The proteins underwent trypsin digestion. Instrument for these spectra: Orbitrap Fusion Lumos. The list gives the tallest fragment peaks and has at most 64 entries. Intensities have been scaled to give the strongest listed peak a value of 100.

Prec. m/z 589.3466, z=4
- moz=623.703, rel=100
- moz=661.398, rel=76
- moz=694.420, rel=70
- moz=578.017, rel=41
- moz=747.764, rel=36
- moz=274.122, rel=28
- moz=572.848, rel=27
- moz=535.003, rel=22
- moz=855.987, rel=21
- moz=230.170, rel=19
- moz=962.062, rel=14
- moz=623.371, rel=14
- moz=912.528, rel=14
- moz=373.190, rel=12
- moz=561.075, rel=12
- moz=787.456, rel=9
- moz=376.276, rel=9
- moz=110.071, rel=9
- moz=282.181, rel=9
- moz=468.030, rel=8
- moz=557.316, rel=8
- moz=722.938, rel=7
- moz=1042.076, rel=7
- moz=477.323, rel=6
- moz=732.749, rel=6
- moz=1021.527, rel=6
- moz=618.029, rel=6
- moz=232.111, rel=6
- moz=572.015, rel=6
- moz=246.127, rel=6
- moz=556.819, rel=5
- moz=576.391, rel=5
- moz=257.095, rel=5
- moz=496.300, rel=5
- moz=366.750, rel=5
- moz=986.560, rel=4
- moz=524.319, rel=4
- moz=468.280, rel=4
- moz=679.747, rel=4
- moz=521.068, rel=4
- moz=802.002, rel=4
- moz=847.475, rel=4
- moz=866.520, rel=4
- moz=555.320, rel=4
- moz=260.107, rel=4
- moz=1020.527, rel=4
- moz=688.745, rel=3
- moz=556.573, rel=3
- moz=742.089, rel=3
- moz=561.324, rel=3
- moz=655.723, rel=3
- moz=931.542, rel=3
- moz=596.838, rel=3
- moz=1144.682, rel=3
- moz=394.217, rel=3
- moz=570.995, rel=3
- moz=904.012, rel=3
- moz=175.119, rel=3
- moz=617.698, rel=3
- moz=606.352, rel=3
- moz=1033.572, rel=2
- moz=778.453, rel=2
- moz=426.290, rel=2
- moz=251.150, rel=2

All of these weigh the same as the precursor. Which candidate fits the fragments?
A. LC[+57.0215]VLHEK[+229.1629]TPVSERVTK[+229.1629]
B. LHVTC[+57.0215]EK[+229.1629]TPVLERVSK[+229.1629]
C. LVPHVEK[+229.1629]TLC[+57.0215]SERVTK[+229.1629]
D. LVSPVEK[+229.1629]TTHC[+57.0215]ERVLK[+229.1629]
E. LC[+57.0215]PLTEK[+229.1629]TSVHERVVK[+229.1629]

A = LC[+57.0215]VLHEK[+229.1629]TPVSERVTK[+229.1629].

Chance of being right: 0.99
Interpreted peaks: {"immonium H": 110.071, "cleaved tag": 230.170, "internal C[+57.0215]V-CO": 232.111, "a2": 246.127, "internal LH": 251.150, "internal C[+57.0215]V": 260.107, "b2": 274.122, "y4++": 366.750, "b3": 373.190, "y1": 376.276, "y2": 477.323, "y13++++": 496.300, "y14++++": 521.068, "y7++": 524.319, "y10+++": 535.003, "b7++": 555.320, "y15++++": 561.075, "y15++++ M+1": 561.324, "y8++": 572.848, "y3": 576.391, "y11+++": 578.017, "b8-H2O++": 596.838, "y9++": 623.371, "y12+++": 623.703, "y13+++": 661.398, "y14+++": 694.420, "y15+++": 747.764, "y10++": 802.002, "y11++": 866.520, "y6-NH3": 931.542, "y8": 1144.682}